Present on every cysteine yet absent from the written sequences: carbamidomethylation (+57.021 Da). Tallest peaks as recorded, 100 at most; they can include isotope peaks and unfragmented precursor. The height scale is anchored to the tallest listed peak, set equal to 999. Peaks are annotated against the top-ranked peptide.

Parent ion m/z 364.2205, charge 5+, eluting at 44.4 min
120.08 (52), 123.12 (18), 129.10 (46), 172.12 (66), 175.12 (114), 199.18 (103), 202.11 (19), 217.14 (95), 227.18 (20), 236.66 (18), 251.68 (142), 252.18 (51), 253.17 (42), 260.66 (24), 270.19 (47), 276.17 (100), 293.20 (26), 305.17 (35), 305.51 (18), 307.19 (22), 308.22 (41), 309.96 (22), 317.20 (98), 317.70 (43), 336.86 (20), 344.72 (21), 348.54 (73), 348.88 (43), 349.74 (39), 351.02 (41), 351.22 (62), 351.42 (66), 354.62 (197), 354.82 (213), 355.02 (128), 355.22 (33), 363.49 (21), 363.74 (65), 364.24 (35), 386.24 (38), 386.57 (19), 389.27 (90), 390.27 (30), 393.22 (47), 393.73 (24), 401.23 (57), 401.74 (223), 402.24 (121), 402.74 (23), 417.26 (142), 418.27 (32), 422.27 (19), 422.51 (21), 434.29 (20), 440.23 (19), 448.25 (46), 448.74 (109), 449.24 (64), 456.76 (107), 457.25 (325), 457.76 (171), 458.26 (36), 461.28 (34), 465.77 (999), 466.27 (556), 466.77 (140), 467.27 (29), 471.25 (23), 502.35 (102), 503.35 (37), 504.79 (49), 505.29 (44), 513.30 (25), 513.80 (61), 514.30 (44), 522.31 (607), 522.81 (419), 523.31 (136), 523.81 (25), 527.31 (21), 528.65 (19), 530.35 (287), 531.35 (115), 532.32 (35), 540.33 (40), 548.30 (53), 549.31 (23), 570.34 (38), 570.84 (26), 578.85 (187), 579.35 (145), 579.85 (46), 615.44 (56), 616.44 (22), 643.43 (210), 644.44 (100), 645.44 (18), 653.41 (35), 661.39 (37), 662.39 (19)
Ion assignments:
ion	m/z
y1 +R	175.12
y2 +T	276.17
y4 +GK	461.28
y5 +A	532.32
y6²⁺ +R	344.72
y7²⁺ +N	401.74
y8²⁺ +Q	465.77
y9²⁺ +I	522.31
y9³⁺	348.54
y10²⁺ +L	578.85
y10³⁺	386.24
b3 +MIR	401.23
b4 +F	548.30
b5 +I	661.39
y7-NH3²⁺	393.22
y8-H2O²⁺	456.76
y8-NH3²⁺	457.25
y9-H2O²⁺	513.30
y9-NH3²⁺	513.80
y10-NH3²⁺	570.34
a2	217.14
int(IL-CO)	199.18
int(IL)	227.18
int(IR)	270.19
int(IRF)	417.26
int(IRFI)	530.35
imm. F	120.08
y9³⁺ 13C	348.88
y10³⁺ 13C	386.57
y7-NH3²⁺ 13C	393.73
y7²⁺ 13C	402.24
y7²⁺ 13C2	402.74
int(IRF) 13C	418.27
y8-NH3²⁺ 13C	457.76
y8-NH3²⁺ 13C2	458.26
y8²⁺ 13C	466.27
y8²⁺ 13C2	466.77
y8²⁺ 13C3	467.27
y9-NH3²⁺ 13C	514.30
y9²⁺ 13C	522.81
y9²⁺ 13C2	523.31
y9²⁺ 13C3	523.81
int(IRFI) 13C	531.35
b4 13C	549.31
y10-NH3²⁺ 13C	570.84
y10²⁺ 13C	579.35
y10²⁺ 13C2	579.85
b5 13C	662.39
Candidates: {"MIRFILIQNRAGKTR": "near certain"}
Molecular formula: C80H141N27O19S
Explained intensity: 68%
Backbone bonds with an ion: 11 of 14
Source protein: AP-2 complex subunit sigma (AP2S1, P53680)
Organism: Homo sapiens
Measured neutral mass: 1816.066 Da
Order taken from the database: M1-R3, G12-K13

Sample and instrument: The sample analysed here came from Homo sapiens. Peptides were produced with trypsin as the protease. Frag. method: HCD.